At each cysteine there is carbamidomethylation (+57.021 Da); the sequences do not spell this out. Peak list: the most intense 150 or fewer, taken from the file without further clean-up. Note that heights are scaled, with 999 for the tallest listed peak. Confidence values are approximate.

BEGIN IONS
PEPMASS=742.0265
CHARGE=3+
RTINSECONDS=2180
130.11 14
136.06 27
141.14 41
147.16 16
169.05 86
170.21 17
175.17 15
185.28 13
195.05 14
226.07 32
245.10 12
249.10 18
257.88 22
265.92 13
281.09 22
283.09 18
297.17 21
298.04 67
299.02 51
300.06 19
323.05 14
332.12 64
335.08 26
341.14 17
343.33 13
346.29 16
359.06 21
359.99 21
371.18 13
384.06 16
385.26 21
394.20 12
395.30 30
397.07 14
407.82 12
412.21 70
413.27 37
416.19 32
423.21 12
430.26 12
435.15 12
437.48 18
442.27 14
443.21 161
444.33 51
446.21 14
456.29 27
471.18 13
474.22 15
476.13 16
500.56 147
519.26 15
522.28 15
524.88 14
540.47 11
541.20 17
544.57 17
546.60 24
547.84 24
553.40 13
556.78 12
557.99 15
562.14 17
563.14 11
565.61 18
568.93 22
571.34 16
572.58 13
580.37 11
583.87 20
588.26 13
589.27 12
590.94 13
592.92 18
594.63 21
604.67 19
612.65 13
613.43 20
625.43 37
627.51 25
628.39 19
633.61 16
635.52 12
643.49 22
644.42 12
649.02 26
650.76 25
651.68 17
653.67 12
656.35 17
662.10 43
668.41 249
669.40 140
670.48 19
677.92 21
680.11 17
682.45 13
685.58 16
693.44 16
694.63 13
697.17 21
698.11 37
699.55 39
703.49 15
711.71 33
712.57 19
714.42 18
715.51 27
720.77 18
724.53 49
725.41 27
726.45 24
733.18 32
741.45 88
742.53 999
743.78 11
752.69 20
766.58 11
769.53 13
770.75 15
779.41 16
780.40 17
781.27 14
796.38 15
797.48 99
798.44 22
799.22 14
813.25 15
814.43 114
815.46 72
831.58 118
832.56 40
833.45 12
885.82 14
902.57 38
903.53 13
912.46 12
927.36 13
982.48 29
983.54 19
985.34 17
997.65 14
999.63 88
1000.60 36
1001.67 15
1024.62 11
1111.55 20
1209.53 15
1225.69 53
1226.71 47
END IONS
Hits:
* APSSNSGNVPAENPAYPQPAQK [99%]
Modifications: none; Intensity explained: 35%; Bonds covered: 14 of 21; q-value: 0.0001; Precursor neutral mass: 2223.058 Da; Order not fixed by the main ion series: A1-P2, N5-N8, P10-A11, A20-Q21
Fragment annotation: 136.06 is immonium Y, 141.14 is a2+, 147.16 is y1+, 169.05 is b2+, 343.33 is b4+, 346.29 is y3+, 443.21 is y4+, 444.33 is y4+ M+1, 500.56 is y9++, 571.34 is y5+, 662.10 is b14++, 668.41 is y6+, 669.40 is y6+ M+1, 715.51 is b8+, 797.48 is b9-NH3+, 798.44 is b9-NH3+ M+1, 814.43 is b9+, 815.46 is b9+ M+1, 831.58 is y7+, 832.56 is y7+ M+1, 902.57 is y8+, 903.53 is y8+ M+1, 982.48 is b11+, 983.54 is b11+ M+1, 999.63 is y9+, 1000.60 is y9+ M+1, 1111.55 is b12+, 1225.69 is b13+, 1226.71 is b13+ M+1

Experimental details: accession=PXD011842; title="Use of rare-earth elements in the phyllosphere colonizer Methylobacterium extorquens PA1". Organism of origin: Methylorubrum extorquens PA1. The sample: strain: PA1; material: bacterial cells; setting: in planta (Arabidopsis thaliana phyllosphere). The protein sample was treated with trypsin for digestion. Acquisition: HCD on Orbitrap Fusion. Fragment masses are of low resolution, good to about 0.5 m/z.